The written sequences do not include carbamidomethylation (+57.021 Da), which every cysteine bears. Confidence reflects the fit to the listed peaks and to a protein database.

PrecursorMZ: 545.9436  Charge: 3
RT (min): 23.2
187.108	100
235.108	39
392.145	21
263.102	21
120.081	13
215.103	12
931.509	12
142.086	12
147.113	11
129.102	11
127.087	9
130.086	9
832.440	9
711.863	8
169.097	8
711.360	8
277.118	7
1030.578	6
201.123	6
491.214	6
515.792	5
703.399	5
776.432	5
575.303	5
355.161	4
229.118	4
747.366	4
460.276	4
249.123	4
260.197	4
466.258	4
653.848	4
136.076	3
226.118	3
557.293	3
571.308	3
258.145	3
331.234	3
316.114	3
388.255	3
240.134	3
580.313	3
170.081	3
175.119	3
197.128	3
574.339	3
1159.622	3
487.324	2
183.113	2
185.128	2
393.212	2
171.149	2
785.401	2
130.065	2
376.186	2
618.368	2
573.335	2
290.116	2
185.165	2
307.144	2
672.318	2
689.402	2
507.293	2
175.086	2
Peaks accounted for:
187.108: a2+
235.108: int(DF-CO)
392.145: int(DFE)
263.102: int(DF)
120.081: Imm-F
215.103: b2+
931.509: y8+
147.113: y1+
129.102: y1-H2O+
130.086: y1-NH3+
832.440: y7+
711.863: y12++ isotope
711.360: y12++
277.118: int(FE)
1030.578: y9+
201.123: int(EV-CO)
491.214: int(VDFE)
515.792: y9++
703.399: y6+
575.303: y5+
229.118: int(EV)
460.276: y4+
249.123: int(FE-CO)
260.197: y2+
466.258: y8++
653.848: y11++
557.293: y5-H2O+
571.308: y10-H2O++
258.145: int(EK)
331.234: y3+
316.114: int(DEA)
240.134: int(EK-H2O)
580.313: y10++
1159.622: y10+
185.128: int(AI)
376.186: int(FEV)
First choice: DVDFEVVEKDEAIK, probability 0.99
Modified residues: none
Matched intensity: 79%
Bonds covered: 12 of 13
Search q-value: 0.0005
Neutral mass: 1634.809 Da
Residues the ladder does not order: D1-V2
Apparently also in the isolation window: KYTPQEISAMVLQK, 3+, precursor 545.97. Ions: y3+ 388.255, b3+ 393.212, y4+ 487.324, y5+ 618.368, y6+ 689.402, b6+ 747.366, y7+ 776.432

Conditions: Proteolysis: trypsin. Tandem mass spectra were obtained on Q Exactive by means of HCD fragmentation.